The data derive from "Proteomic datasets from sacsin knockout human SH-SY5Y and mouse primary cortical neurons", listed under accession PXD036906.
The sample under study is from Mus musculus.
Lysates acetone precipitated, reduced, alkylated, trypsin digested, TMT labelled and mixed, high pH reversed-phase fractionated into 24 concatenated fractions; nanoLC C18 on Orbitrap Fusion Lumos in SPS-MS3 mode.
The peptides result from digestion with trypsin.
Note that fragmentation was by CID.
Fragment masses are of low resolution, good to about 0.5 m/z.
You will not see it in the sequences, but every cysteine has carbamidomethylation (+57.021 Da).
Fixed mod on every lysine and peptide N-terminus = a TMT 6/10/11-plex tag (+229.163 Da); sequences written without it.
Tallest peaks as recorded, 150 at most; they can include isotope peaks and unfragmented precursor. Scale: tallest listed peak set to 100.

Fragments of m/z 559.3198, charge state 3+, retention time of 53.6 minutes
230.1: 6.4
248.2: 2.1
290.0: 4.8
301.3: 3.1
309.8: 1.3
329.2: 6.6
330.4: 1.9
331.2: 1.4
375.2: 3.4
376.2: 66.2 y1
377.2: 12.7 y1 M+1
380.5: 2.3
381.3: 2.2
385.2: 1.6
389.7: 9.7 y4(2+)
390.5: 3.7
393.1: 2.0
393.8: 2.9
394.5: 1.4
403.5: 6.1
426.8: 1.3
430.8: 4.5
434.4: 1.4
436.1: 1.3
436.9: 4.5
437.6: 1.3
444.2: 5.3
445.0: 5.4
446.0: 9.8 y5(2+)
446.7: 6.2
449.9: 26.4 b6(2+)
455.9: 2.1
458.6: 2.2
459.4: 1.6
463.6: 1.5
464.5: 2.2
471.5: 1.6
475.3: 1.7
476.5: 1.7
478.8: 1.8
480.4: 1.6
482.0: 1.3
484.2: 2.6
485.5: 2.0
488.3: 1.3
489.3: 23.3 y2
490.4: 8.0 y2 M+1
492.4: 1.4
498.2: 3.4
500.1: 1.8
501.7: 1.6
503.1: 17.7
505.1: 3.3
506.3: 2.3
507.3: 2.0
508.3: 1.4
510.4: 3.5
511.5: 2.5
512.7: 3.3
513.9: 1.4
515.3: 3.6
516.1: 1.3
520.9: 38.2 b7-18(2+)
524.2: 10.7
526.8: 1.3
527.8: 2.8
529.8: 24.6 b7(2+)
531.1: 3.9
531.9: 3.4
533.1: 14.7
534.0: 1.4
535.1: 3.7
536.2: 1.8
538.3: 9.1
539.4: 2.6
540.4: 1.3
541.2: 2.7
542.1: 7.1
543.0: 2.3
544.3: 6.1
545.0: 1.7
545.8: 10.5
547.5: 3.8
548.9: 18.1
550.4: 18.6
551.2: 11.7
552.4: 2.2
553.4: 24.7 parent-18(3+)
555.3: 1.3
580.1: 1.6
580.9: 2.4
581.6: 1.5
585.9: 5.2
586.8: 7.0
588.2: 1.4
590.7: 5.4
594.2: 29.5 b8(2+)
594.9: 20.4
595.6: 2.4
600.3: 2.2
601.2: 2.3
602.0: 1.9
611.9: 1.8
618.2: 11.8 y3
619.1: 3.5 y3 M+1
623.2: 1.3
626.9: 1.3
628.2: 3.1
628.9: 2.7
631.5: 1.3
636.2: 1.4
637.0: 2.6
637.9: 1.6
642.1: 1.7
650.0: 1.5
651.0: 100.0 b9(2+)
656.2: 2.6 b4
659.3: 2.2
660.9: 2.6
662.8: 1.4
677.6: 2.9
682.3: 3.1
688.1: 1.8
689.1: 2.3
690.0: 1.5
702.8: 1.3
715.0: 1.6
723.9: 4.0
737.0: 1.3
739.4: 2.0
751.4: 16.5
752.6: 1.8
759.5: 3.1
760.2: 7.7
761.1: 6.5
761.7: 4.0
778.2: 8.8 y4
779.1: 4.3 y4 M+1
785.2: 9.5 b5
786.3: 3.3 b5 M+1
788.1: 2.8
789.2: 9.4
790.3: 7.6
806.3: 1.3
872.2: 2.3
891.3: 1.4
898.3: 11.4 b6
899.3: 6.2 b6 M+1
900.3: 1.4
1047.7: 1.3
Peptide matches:
#1 QAQVEICELK [99%]
Mods: only the fixed ones; Calculated mass: 1674.9380 Da; Precursor mass error: -0.3 ppm; Matched intensity: 48%; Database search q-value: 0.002; Neutral mass: 1674.938 Da; Order taken from the database: Q1-V4